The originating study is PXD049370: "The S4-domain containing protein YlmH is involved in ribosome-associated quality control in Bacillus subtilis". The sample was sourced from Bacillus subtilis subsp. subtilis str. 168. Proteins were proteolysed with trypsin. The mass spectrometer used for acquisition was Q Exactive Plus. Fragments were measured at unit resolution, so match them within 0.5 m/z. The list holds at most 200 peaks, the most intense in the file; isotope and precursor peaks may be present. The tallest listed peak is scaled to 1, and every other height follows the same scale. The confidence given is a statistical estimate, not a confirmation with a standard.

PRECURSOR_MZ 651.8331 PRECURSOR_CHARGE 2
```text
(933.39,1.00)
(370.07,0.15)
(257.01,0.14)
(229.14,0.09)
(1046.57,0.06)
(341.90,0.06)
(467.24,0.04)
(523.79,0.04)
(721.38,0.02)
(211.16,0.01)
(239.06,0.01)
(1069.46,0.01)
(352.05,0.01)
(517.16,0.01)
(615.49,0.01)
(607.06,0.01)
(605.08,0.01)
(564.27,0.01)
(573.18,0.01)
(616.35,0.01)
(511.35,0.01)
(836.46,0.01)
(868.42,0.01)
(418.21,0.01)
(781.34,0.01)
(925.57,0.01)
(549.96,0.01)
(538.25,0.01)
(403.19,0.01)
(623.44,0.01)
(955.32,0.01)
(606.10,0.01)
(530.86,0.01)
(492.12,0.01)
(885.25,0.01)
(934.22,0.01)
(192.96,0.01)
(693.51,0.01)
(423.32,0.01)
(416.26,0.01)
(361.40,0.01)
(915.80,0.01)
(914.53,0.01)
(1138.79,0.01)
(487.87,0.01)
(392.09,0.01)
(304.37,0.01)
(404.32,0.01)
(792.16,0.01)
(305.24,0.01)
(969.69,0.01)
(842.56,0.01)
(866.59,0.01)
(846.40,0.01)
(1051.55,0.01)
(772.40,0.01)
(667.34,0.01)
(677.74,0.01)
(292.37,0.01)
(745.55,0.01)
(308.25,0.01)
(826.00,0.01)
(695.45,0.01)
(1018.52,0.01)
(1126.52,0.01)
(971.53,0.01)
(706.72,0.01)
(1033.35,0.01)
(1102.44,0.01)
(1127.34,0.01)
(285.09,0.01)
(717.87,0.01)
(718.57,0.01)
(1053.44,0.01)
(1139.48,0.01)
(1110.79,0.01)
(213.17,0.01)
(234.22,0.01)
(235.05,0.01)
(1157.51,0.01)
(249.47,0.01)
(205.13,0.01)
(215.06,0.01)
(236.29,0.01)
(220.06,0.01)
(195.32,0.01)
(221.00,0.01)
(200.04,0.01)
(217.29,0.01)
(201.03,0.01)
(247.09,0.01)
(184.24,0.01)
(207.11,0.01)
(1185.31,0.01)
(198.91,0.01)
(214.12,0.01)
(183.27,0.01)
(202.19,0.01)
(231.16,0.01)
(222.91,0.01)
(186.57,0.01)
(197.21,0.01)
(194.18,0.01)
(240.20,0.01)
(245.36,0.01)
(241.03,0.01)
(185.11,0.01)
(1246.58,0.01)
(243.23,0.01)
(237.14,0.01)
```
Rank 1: (ac)-DVLPDPIYNSK (0.80)
Neutral mass: 1301.652 Da
Ions assigned:
  933.39 y8
  1046.57 y9
  523.79 y9^2+
  257.01 b2
  370.07 b3
  467.24 b4
  229.14 a2
  341.90 a3
  934.22 y8 M+1